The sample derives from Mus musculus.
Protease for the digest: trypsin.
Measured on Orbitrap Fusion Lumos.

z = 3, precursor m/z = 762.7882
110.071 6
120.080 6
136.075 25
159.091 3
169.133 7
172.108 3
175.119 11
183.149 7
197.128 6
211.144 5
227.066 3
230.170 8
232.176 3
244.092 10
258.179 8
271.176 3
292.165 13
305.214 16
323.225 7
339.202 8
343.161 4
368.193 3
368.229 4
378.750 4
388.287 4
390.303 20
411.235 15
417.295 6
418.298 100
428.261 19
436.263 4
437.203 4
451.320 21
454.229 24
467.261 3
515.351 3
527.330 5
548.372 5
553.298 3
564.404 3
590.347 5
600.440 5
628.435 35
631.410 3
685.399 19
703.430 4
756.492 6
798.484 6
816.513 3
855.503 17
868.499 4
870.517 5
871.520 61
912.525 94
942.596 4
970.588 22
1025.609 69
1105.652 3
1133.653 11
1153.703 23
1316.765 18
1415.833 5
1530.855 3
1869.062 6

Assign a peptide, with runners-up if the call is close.
LPLQDVYK[+304.2071]IGGIGTVPVGR [0.98]

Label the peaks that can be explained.
Y immonium 136.075
int VP-CO 169.133
y1+ 175.119
a2+ 183.149
int VP 197.128
b2+ 211.144
int QD 244.092
tag ion 305.214
int PLQ 339.202
int QDV 343.161
y4-NH3+ 411.235
y4+ 428.261
int PLQD 454.229
y5+ 527.330
int PLQDV 553.298
y7+ 685.399
y8+ 798.484
y9+ 855.503
y10+ 912.525
y11+ 1025.609

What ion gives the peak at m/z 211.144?
m/z 211.144 = b2+; the first 2 residues (LP), charge 1+.

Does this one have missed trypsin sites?
The peptide has 1, after K8.

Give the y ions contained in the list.
y1, y4, y5, y7, y8, y9, y10 and y11.